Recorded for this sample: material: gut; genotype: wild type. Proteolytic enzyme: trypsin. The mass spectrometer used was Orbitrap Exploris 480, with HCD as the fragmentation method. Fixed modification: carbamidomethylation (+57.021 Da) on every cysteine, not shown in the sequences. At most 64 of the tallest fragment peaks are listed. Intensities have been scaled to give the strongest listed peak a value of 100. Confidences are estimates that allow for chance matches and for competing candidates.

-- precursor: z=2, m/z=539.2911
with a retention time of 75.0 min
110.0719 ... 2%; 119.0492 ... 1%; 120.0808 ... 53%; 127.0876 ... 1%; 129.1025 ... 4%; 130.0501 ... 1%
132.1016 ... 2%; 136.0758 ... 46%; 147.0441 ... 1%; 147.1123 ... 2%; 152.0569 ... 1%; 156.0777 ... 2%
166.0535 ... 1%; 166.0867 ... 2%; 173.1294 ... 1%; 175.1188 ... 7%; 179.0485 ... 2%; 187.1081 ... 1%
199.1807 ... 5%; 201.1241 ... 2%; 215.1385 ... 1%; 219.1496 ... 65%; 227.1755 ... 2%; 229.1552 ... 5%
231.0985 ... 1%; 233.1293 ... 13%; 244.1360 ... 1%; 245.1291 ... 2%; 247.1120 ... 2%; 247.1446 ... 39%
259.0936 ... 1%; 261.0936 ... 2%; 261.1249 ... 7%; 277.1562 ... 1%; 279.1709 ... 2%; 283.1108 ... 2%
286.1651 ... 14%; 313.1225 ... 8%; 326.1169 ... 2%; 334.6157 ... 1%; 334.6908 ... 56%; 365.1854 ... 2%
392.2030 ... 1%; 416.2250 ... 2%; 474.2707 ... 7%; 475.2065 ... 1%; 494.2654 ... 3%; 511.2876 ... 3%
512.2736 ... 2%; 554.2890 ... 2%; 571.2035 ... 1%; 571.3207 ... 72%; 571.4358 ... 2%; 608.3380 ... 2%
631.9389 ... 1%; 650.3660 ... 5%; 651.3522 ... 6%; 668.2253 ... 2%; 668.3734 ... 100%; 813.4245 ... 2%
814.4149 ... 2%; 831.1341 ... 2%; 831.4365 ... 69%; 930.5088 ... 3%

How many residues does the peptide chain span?
It has 9 residues.

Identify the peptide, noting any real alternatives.
  FVYPPGLER (0.99)

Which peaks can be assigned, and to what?
y1 +R 175.12 | y4 +GLE 474.27 | y5 +P 571.32 | y5²⁺ 286.17 | y6 +P 668.37 | y6²⁺ 334.69 | y7 +Y 831.44 | y7²⁺ 416.23 | y8 +V 930.51 | b2 +FV 247.14 | y5-NH3 554.29 | y5-H2O²⁺ 277.16 | y6-H2O 650.37 | y6-NH3 651.35 | y7-H2O 813.42 | y7-NH3 814.41 | b3-H2O 392.20 | a2 219.15 | internal YP-CO 233.13 | internal YP 261.12 | internal PPGLE 494.27 | immonium F 120.08 | immonium Y 136.08

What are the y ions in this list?
y1, y4, y5, y6, y7 and y8.

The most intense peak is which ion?
Ion: y6. m/z: 668.3734. Corresponds to the last 6 residues (PPGLER), charge 1+.

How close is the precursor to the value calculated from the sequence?
Taking 539.2900 as the calculated m/z, the error equals +2.0 ppm.

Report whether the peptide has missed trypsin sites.
No, none.